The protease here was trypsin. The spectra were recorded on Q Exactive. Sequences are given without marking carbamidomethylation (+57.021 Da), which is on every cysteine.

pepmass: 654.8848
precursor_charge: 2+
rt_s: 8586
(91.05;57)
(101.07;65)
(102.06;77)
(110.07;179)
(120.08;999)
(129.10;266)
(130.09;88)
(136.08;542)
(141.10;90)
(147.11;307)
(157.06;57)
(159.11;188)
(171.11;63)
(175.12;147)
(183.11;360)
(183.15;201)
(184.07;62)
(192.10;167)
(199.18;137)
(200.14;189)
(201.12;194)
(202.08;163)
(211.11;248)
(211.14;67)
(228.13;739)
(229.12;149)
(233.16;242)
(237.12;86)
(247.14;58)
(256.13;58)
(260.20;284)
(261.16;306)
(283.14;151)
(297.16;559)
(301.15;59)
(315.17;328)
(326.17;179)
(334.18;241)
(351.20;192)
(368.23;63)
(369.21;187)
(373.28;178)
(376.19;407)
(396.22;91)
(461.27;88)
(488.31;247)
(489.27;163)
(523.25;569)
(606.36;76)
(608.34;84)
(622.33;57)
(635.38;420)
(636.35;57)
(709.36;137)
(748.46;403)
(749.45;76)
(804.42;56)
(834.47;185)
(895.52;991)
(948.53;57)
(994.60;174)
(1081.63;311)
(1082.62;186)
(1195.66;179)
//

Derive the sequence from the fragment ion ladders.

The neutral mass calculated from the precursor m/z 654.8848 and charge 2+ is 1307.755 Da.

Beginning at water plus a proton (19.018), read the y ions from the C-terminus:
y1 147.11: +128.09 = K
y2 260.20: +113.09 = L/I
y3 373.28: +113.08 = L/I
y4 488.31: +115.03 = D
y5 635.38: +147.07 = F
y6 748.46: +113.08 = L/I
y7 895.52: +147.06 = F
y8 994.60: +99.08 = V
y9 1081.63: +87.03 = S
y10 1195.66: +114.03 = N
The gap from the last y ion to the whole peptide (MH+) is 113.10, which corresponds to L/I

Series: b; read from: N-terminus; start: a proton (1.007):
b2 228.13: +227.12 = a gap, perhaps A + R, or L/I + N, or Q + V
b3 315.17: +87.04 = S

The peptide in the match is INSVFLFDILK, at 1307.749 Da by calculation. The ladders do not distinguish L from I.

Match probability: 99%
Assignments:
mz,ion
120.08,F immonium
129.10,y1-H2O
130.09,y1-NH3
147.11,y1
184.07,internal NS-H2O
200.14,a2
201.12,internal DI-CO
202.08,internal NS
211.11,b2-NH3
228.13,b2
229.12,internal DI
233.16,internal FL-CO
247.14,internal VF
260.20,y2
261.16,internal FL
283.14,internal NSV-H2O
297.16,b3-H2O
301.15,internal NSV
315.17,b3
334.18,internal SVF
373.28,y3
376.19,internal LFD
396.22,b4-H2O
488.31,y4
489.27,internal LFDI
523.25,internal FLFD
635.38,y5
748.46,y6
895.52,y7
994.60,y8
1081.63,y9
1195.66,y10